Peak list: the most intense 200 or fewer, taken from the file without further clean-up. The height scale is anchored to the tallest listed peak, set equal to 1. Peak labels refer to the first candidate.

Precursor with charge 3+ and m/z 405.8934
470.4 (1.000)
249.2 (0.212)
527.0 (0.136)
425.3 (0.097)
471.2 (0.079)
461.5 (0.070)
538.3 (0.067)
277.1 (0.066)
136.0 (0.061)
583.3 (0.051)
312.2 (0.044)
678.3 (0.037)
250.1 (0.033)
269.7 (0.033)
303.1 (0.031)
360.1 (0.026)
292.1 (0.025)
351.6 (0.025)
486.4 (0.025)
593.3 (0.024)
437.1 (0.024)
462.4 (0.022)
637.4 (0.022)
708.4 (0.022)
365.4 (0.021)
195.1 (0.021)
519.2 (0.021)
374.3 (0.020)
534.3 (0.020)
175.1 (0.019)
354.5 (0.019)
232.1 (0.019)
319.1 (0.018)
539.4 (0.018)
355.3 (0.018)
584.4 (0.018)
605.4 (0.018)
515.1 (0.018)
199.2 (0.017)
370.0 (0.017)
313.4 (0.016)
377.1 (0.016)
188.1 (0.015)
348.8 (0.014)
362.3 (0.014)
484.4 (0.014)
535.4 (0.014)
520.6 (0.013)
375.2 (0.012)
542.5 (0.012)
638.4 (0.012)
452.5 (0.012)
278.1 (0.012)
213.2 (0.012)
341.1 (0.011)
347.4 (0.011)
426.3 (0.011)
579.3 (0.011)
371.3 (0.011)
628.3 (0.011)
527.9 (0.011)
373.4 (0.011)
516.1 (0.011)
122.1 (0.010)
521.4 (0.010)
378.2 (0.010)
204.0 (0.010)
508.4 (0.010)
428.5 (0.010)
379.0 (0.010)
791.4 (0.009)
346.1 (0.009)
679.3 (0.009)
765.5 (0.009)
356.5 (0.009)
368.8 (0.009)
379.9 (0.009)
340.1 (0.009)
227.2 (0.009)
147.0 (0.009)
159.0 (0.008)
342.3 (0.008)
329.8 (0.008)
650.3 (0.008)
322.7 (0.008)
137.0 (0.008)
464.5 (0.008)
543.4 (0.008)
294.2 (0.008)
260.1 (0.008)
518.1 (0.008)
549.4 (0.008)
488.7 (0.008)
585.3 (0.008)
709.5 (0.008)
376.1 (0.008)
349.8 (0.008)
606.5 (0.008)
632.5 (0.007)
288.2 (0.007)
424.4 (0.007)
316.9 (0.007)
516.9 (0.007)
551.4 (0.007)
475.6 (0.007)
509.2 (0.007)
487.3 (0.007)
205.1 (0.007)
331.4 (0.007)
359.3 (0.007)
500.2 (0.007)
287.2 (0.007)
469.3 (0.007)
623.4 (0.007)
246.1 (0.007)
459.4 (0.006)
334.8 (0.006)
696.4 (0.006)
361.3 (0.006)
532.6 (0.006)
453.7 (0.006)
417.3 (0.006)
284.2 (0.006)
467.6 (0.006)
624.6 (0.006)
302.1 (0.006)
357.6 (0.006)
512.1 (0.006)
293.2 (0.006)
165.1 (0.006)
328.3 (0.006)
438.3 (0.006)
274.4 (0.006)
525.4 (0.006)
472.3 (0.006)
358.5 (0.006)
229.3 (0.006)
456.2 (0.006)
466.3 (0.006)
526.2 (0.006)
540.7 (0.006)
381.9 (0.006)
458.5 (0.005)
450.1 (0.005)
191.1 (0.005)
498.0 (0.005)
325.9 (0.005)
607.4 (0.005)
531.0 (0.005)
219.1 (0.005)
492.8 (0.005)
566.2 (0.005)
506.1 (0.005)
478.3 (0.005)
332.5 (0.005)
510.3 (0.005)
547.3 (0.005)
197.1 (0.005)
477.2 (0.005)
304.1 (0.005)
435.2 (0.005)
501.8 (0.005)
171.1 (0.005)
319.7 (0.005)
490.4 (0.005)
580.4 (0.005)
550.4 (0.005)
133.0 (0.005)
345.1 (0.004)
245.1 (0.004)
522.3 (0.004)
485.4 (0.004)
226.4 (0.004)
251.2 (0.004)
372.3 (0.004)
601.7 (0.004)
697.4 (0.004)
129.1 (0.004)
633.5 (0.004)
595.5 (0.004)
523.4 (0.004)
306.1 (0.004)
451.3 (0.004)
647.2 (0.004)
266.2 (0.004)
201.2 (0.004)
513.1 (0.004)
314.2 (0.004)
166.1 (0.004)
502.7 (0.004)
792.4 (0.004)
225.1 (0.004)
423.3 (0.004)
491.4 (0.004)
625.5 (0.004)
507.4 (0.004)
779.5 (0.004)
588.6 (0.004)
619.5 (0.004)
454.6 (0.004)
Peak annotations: 249.2 = a2 | 269.7 = y4++ | 277.1 = b2 | 312.2 = y2 | 425.3 = y3 | 426.3 = y3 isotope | 437.1 = b3 | 470.4 = y8++ | 527.0 = y9++ | 538.3 = y4 | 539.4 = y4 isotope | 637.4 = y5 | 638.4 = y5 isotope | 678.3 = b6 | 679.3 = b6 isotope | 708.4 = y6 | 709.5 = y6 isotope
Candidate peptides:
#1 YIC(+57.02)AAVLLHR | 99%
Monoisotopic mass: 1214.6594 Da; Intensity explained: 50%; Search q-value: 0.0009; Order taken from the database: H9-R10

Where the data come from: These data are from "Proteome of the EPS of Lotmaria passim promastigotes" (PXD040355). Sample details: organism: Lotmaria passim; material: extracellular polymeric substances with extracellular vesicles from promastigotes; time: late-log phase; extract: 100,000 x g ultracentrifugation pellet, in-gel trypsin digest. The proteins underwent trypsin digestion. Fragment spectra were generated by CID and measured on LTQ Orbitrap Velos. Expect fragment mass errors of up to 0.5 m/z.